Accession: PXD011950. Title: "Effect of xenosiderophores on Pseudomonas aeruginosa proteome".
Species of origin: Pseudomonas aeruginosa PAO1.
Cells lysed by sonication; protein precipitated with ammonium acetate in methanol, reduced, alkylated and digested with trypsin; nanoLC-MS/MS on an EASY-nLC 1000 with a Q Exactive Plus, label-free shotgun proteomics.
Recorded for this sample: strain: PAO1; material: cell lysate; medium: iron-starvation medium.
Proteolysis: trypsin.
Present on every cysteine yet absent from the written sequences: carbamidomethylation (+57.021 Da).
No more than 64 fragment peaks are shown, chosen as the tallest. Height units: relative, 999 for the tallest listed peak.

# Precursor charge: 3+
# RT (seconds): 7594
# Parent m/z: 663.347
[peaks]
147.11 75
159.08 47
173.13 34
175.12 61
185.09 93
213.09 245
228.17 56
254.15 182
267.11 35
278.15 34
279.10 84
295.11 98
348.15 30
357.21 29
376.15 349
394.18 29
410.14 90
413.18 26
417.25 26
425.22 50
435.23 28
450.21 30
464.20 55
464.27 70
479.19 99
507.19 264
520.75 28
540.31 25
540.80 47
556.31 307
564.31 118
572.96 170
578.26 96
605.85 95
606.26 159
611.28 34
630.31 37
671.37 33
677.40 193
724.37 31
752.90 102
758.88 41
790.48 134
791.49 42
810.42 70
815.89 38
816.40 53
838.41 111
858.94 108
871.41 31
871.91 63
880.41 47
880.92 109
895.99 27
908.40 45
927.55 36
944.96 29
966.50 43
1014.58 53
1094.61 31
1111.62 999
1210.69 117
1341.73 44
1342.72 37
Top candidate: ASLPDYMVPSHLLFLER, probability 99%
Calculated monoisotopic mass: 1987.0237 Da
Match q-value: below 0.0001
Protein: PvdJ (pvdJ, Q9I181)
Residues: 945-961
Precursor neutral mass: 1987.019 Da
Residues whose order the peaks leave open: A1-S2, L15-E16
Labelled peaks: 159.08 b2 | 175.12 y1 | 185.09 internal PS | 213.09 internal PD | 254.15 b3-H2O | 267.11 internal YM-CO | 279.10 internal DY | 295.11 internal YM | 376.15 internal PDY | 394.18 internal YMV | 410.14 internal DYM | 417.25 y3 | 435.23 internal PSHL | 464.27 y7^2 | 507.19 internal PDYM | 556.31 y9^2 | 564.31 y4 | 572.96 y14^3 | 605.85 y10^2 | 606.26 internal PDYMV | 671.37 y11^2 | 677.40 y5 | 752.90 y12^2 | 790.48 y6 | 810.42 y13^2 | 858.94 y14^2 | 1014.58 y8 | 1111.62 y9 | 1210.69 y10 | 1341.73 y11